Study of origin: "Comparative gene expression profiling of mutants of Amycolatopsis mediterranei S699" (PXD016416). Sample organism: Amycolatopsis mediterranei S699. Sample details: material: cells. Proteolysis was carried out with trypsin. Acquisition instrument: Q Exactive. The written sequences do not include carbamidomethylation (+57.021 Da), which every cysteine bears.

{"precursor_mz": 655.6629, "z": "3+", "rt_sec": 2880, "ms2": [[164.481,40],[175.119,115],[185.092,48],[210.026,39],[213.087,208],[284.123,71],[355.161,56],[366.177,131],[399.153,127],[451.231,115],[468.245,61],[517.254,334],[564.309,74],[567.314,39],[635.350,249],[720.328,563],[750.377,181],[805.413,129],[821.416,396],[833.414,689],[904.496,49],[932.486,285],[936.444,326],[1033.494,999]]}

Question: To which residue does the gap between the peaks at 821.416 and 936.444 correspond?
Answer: The gap is 115.028, which matches aspartate (D), residue mass 115.027.

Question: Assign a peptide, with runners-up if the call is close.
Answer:
* IDHPGAEIVPDADALFER (secure)

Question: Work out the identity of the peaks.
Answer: 175.119 -> y1 | 451.231 -> y3 | 564.309 -> y4 | 635.350 -> y5 | 750.377 -> y6 | 821.416 -> y7 | 936.444 -> y8 | 1033.494 -> y9 | 517.254 -> y9^2 | 366.177 -> b3 | 720.328 -> b7 | 833.414 -> b8 | 932.486 -> b9 | 185.092 -> internal PD-CO | 213.087 -> internal PD | 284.123 -> internal PDA | 355.161 -> internal PGAE | 399.153 -> internal PDAD | 468.245 -> internal PGAEI | 567.314 -> internal PGAEIV

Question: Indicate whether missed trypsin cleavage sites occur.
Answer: None present.